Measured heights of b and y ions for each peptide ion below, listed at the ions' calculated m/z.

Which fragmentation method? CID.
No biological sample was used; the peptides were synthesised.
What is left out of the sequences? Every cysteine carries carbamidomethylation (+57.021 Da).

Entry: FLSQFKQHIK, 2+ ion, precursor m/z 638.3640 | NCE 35
260.197 12 y2
261.160 14 b2
327.208 3 y5++
348.192 6 b3
376.211 2 b6++
397.256 16 y3
400.742 3 y6++
440.240 3 b7++
464.772 16 y7++
476.250 9 b4
508.288 100 y8++
508.769 69 b8++
525.314 22 y4
564.830 21 y9++
565.311 82 b9++
623.319 28 b5
653.409 23 y5
751.414 9 b6
800.478 36 y6
879.472 17 b7
928.536 11 y7
1015.568 49 y8
1016.531 59 b8
1128.652 6 y9
1129.615 37 b9

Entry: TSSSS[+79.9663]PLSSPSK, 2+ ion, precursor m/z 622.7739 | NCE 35
189.087 6 b2
234.145 7 y2
276.119 7 b3
309.676 3 y6++
331.198 27 y3
358.203 3 y7++
363.151 4 b4
418.230 58 y4
441.702 27 y8++
485.218 5 y9++
505.262 40 y5
528.734 100 y10++
530.149 12 b5
572.250 32 y11++
627.202 2 b6
715.398 54 y7
740.286 8 b7
827.318 9 b8
882.397 16 y8
914.350 5 b9
969.429 20 y9
1011.403 2 b10
1056.461 44 y10
1098.435 6 b11

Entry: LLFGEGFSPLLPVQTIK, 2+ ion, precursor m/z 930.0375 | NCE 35
361.245 2 y3
374.244 1 b3
456.300 3 y8++
489.303 2 y4
560.308 3 b5
588.372 2 y5
617.329 3 b6
650.387 2 y12++
685.424 100 y6
714.909 3 y13++
743.419 5 y14++
764.398 16 b7
798.508 18 y7
816.953 21 y15++
851.430 21 b8
873.495 3 y16++
911.592 13 y8
948.483 2 b9
1008.645 65 y9
1061.567 11 b10
1095.677 45 y10
1174.651 48 b11
1242.746 11 y11
1299.767 16 y12
1370.772 4 b13
1428.810 2 y13
1485.831 2 y14
1498.830 3 b14
1712.962 4 b16

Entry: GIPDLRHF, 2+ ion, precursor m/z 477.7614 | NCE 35
392.709 100 y6++
395.222 2 b7++
459.246 1 y3
572.330 4 y4
784.410 8 y6

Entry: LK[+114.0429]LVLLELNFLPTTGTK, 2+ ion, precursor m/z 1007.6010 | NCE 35
356.229 6 b2
406.230 7 y4
469.313 13 b3
489.766 2 y9++
507.277 2 y5
518.842 1 b8++
568.382 20 b4
575.863 2 b9++
604.330 100 y6
681.466 25 b5
717.414 29 y7
754.466 1 b12++
794.550 41 b6
804.990 2 b13++
829.990 3 y15++
855.514 4 b14++
864.483 25 y8
884.024 3 b15++
923.592 28 b7
934.548 7 b16++
951.059 10 y16++
978.525 63 y9
1036.677 30 b8
1091.609 38 y10
1150.719 17 b9
1220.652 59 y11
1297.788 26 b10
1333.736 41 y12
1410.872 82 b11
1446.820 44 y13
1507.925 2 b12
1545.889 21 y14
1608.972 3 b13
1658.973 19 y15
1710.020 2 b14

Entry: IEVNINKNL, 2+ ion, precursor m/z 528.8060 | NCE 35
243.134 81 b2
244.645 6 y4++
246.145 17 y2
342.202 21 b3
374.240 12 y3
406.237 12 b7++
407.743 8 y7++
456.245 23 b4
463.259 50 b8++
472.264 10 y8++
488.283 50 y4
569.329 40 b5
601.367 19 y5
683.372 19 b6
715.410 48 y6
811.467 54 b7
814.478 100 y7
925.510 25 b8
943.521 8 y8

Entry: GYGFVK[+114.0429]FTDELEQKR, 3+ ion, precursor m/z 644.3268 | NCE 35
221.092 6 b2
278.114 8 b3
337.203 6 y5++
401.725 9 y6++
425.182 4 b4
431.272 4 y3
459.238 4 y7++
509.762 7 y8++
524.250 5 b5
560.315 6 y4
565.269 2 b9++
583.296 25 y9++
629.791 4 b10++
673.399 3 y5
704.365 33 y10++
753.899 45 y11++
766.388 4 b6
802.442 5 y6
814.883 1 b13++
827.433 31 y12++
855.944 100 y13++
913.457 2 b7
917.469 2 y7
1018.516 1 y8
1129.531 2 b9
1165.585 1 y9

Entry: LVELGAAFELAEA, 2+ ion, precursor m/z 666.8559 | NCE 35
213.160 7 b2
219.098 7 y2
290.135 12 y3
342.202 15 b3
403.219 34 y4
455.286 24 b4
512.308 20 b5
532.261 63 y5
583.345 100 b6
654.382 85 b7
679.330 54 y6
750.367 56 y7
801.451 56 b8
821.404 7 y8
878.425 34 y9
930.493 41 b9
991.509 24 y10
1043.577 29 b10
1114.614 61 b11
1120.552 5 y11
1219.620 2 y12
1243.657 5 b12

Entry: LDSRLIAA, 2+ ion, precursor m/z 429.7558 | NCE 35
161.092 40 y2
229.118 17 b2
274.176 3 y3
316.150 1 b3
349.713 10 b6++
385.232 81 b7++
387.260 2 y4
472.251 2 b4
543.361 4 y5
585.336 9 b5
630.393 32 y6
698.420 100 b6
745.420 7 y7
769.457 19 b7

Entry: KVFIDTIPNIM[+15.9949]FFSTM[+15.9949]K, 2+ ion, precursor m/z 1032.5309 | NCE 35
482.228 3 y4
488.323 4 b4
603.350 10 b5
629.296 3 y5
704.398 4 b6
776.365 3 y6
817.482 65 b7
918.949 1 y15++
923.400 4 y7
959.478 3 b16++
968.483 20 y16++
1141.662 4 b10
1150.527 1 y9
1247.580 100 y10
1288.697 1 b11
1360.664 6 y11
1435.765 3 b12
1461.712 13 y12
1576.739 6 y13
1582.834 4 b13
1689.823 3 y14

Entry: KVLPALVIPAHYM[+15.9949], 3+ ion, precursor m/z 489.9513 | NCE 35
166.053 3 y1
228.171 2 b2
311.718 2 b6++
317.636 30 y5++
329.117 1 y2
341.255 4 b3
361.252 35 b7++
374.178 18 y6++
417.794 80 b8++
423.713 9 y7++
466.175 10 y3
480.255 5 y8++
509.345 4 b5
537.213 1 y4
570.369 2 b11++
622.429 24 b6
634.265 100 y5
651.900 3 b12++
721.497 56 b7
747.349 16 y6
834.581 9 b8
846.418 3 y7